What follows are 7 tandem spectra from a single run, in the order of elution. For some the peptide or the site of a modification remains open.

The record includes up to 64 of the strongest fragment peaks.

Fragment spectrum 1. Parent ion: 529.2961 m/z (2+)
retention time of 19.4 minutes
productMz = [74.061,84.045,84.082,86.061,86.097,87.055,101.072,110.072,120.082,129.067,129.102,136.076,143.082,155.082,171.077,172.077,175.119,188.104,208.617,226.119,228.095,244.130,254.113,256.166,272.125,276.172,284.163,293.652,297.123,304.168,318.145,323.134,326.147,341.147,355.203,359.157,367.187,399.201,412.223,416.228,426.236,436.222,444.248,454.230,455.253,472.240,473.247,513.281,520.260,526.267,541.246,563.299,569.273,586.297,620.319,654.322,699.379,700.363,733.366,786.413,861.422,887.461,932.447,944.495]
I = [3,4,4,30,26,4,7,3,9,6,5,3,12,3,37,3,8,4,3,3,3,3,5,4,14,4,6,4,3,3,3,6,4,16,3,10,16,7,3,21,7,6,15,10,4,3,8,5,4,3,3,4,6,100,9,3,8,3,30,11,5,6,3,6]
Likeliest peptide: no peptide assigned

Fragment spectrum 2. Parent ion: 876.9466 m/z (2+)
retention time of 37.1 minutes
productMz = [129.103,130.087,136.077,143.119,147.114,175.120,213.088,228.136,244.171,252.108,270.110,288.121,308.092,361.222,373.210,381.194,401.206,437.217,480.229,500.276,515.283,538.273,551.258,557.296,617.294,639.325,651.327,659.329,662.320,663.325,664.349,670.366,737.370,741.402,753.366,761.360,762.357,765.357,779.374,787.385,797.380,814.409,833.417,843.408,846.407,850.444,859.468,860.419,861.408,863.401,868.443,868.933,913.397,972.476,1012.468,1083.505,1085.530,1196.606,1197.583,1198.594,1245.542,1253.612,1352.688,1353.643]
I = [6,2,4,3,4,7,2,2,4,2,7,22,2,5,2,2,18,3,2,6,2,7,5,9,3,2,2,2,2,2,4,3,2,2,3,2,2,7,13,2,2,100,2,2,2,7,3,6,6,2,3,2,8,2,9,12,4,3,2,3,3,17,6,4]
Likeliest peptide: (+27.99)-TTGLVGLAVC(+57.02)NTPHER (fairly confident)
Elemental formula: C73H121N23O25S
Mass error: +9.2 ppm
Bonds covered: 11 of 15
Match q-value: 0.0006
Order taken from the database: T1-G3, P13-E15
Annotated peaks:
ion	m/z
y1+	175.120
y4+	538.273
y5+	639.325
y6+	753.366
y7+	913.397
y8+	1012.468
y9+	1083.505
y10+	1196.606
y11+	1253.612
y12+	1352.688
b3+	288.121
b4+	401.206
b5+	500.276
b6+	557.296
b2-H2O+	213.088
b3-H2O+	270.110
b12-H2O+	1197.583
b12-NH3+	1198.594
a4+	373.210

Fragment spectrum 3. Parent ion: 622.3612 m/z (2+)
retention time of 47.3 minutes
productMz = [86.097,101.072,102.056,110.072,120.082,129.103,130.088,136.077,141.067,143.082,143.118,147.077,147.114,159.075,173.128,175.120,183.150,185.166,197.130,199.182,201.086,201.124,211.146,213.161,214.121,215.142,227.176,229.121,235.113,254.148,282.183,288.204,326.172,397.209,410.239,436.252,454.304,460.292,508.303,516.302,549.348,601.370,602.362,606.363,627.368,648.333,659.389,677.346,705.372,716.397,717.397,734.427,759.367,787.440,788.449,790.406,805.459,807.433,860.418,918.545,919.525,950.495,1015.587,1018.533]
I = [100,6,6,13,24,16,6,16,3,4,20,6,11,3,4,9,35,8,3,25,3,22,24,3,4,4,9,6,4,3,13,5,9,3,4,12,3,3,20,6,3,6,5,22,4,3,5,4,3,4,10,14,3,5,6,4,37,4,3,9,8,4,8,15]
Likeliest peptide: DLPLAQGIK(+14.02)FQ (fairly confident)
Elemental formula: C58H94N14O16
Mass error: +8.5 ppm
Bonds covered: 8 of 10
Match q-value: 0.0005
Order taken from the database: D1-L2, K9-F10
Annotated peaks:
ion	m/z
y1+	147.077
y3+	436.252
y4+	549.348
y5+	606.363
y6+	734.427
y7+	805.459
y8+	918.545
y9+	1015.587
y9++	508.303
b2+	229.121
b3+	326.172
y6-NH3+	717.397
a2+	201.124
LP-CO internal	183.150
LP internal	211.146
PLA internal	282.183
PLAQ internal	410.239
GIK(+14.02)F internal	460.292
Imm-L/I	86.097
Imm-Q	101.072
Imm-F	120.082

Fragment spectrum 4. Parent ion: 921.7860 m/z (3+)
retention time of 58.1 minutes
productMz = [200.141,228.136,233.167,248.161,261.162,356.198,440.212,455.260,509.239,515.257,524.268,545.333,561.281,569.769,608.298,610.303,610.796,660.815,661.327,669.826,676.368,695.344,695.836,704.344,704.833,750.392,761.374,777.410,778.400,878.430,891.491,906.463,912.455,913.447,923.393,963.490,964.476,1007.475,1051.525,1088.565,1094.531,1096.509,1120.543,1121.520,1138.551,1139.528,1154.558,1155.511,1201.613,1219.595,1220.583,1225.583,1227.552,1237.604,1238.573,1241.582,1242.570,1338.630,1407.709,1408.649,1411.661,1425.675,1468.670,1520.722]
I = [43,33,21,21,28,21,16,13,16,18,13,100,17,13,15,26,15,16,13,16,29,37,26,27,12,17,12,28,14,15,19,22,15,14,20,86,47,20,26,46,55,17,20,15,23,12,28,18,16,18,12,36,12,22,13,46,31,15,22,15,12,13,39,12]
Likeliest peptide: (+57.02)-GLQVVEHAC(+57.02)SVTSLMMGETMPSITK (tentative)
Annotated peaks:
ion	m/z
y2+	248.161
y5+	545.333
y6+	676.368
y7+	777.410
y8+	906.463
y9+	963.490
y10+	1094.531
y11+	1225.583
b2+	228.136
b3+	356.198
b4+	455.260
b10+	1138.551
b10++	569.769
b11+	1237.604
b12+	1338.630
b12++	669.826
b13+	1425.675
y20-H2O++	1096.509
b10-NH3+	1121.520
b11-H2O+	1219.595
b11-NH3+	1220.583
b11-H2O++	610.303
b11-NH3++	610.796
b12-H2O++	660.815
b13-NH3+	1408.649
b13-H2O++	704.344
b13-NH3++	704.833
b14-NH3++	761.374
a2+	200.141

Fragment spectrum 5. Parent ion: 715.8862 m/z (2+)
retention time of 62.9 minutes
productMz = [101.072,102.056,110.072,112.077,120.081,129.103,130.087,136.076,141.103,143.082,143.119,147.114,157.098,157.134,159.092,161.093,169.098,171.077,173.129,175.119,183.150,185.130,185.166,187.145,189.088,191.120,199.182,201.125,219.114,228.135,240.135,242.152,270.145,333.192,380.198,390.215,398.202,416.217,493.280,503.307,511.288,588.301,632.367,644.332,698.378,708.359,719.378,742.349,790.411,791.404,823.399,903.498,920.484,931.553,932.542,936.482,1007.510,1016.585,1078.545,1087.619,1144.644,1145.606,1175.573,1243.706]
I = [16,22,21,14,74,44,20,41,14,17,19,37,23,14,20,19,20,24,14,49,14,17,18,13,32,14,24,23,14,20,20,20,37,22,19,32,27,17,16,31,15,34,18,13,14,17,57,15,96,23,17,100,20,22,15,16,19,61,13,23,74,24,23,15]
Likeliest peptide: VGVPAALDMMLTGR (confident)
Elemental formula: C61H107N17O18S2
Mass error: +11.0 ppm
Bonds covered: 9 of 13
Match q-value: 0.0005
Order taken from the database: V1-G2, M9-L11, T12-G13
Annotated peaks:
ion	m/z
y1+	175.119
y3+	333.192
y6+	708.359
y7+	823.399
y8+	936.482
y9+	1007.510
y10+	1078.545
y11+	1175.573
y11++	588.301
b2+	157.098
a2+	129.103

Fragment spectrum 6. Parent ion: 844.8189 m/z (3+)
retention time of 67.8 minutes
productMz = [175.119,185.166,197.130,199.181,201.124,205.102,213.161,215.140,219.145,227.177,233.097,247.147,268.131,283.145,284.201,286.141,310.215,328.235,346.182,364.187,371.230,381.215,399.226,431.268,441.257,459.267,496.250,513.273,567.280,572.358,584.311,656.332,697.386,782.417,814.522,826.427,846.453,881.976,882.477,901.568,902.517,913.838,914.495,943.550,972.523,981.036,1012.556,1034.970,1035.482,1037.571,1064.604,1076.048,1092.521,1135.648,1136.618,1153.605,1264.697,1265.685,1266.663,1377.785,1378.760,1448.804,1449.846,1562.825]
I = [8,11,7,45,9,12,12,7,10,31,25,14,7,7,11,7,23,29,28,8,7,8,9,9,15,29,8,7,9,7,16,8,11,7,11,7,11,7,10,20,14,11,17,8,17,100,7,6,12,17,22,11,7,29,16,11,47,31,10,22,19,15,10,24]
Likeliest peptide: IITMLPTSINAIEAYSGANGILK(+14.02)K (doubtful)
Annotated peaks:
ion	m/z
y8+	814.522
y10+	1064.604
y11+	1135.648
y12+	1264.697
y13+	1377.785
y14+	1448.804
y15+	1562.825
y17++	881.976
y19++	981.036
y20++	1037.571
y22++	1153.605
b2+	227.177
b4+	459.267
b5+	572.358
y19-NH3++	972.523
b3-H2O+	310.215
b4-H2O+	441.257
a2+	199.181
a4+	431.268
IT-H2O internal	197.130
SI internal	201.124
TM-CO internal	205.102
IT internal	215.140
TM internal	233.097
PTS-H2O internal	268.131
PTS internal	286.141
LPTS internal	399.226
y17++ isotope	882.477

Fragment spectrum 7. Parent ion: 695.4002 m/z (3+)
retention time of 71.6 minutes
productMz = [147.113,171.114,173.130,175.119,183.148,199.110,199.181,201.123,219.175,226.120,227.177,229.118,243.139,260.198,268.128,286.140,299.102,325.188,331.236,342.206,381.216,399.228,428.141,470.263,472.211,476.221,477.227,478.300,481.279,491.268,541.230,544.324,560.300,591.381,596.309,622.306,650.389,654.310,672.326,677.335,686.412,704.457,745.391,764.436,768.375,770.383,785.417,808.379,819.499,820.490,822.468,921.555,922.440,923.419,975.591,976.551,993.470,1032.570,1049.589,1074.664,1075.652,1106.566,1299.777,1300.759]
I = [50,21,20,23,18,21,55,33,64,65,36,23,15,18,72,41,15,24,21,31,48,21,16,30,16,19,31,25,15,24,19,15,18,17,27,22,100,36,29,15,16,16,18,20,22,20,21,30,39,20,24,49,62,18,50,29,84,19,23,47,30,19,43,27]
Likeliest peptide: ILEDNSIPQVK(+27.99)DIIFAIK (fairly confident)
Elemental formula: C96H158N22O29
Mass error: +10.7 ppm
Bonds covered: 11 of 17
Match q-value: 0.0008
Order taken from the database: E3-S6, P8-Q9, D12-I13
Annotated peaks:
ion	m/z
y1+	147.113
y2+	260.198
y3+	331.236
y4+	478.300
y5+	591.381
y7+	819.499
y8+	975.591
y9+	1074.664
y11+	1299.777
y11++	650.389
b2+	227.177
b6+	672.326
b7+	785.417
b6-H2O+	654.310
b7-NH3+	768.375
a2+	199.181
PQV internal	325.188
DII internal	342.206
PQVK(+27.99) internal	481.279
PQVK(+27.99)D internal	596.309

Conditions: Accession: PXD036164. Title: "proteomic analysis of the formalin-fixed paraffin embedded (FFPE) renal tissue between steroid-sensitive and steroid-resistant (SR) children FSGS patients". This sample is of Homo sapiens origin. Pediatric focal segmental glomerulosclerosis patients were compared by steroid response to find proteins and pathways linked to steroid resistance. Formalin-fixed paraffin-embedded renal biopsies from steroid-sensitive and steroid-resistant patients were profiled by label-free LC-MS/MS proteomics. Conditions of this sample: material: kidney biopsy, formalin-fixed paraffin-embedded; clinical group: focal segmental glomerulosclerosis (children). The sample was digested using trypsin. Instrument and fragmentation method: Q Exactive HF, HCD.